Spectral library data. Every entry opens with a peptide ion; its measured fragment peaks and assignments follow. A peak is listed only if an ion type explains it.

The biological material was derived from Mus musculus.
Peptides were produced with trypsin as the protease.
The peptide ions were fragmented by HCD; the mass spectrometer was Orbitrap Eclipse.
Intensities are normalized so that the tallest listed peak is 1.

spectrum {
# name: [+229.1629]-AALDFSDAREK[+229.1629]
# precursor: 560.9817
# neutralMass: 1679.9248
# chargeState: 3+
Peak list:
(120.081, 0.224) "immonium F" / (230.170, 1.000) "cleaved tag" / (273.212, 0.194) "a1" / (301.207, 0.209) "b1" / (322.700, 0.064) "y3-NH3^2+" /
(331.215, 0.045) "y3^2+" / (344.250, 0.065) "a2" / (366.732, 0.948) "y4^2+" / (372.244, 0.242) "b2" / (376.276, 0.373) "y1" /
(485.328, 0.160) "b3" / (487.308, 0.064) "y2-H2O" / (505.318, 0.244) "y2" / (541.296, 0.220) "y7^2+" / (600.355, 0.622) "b4" /
(644.393, 0.090) "y3-NH3" / (690.870, 0.053) "y10^2+" / (715.430, 0.066) "y4-NH3" / (732.456, 0.054) "y4" / (747.424, 0.090) "b5" /
(834.455, 0.047) "b6" / (949.482, 0.274) "b7"
}
Estimated probability: 99%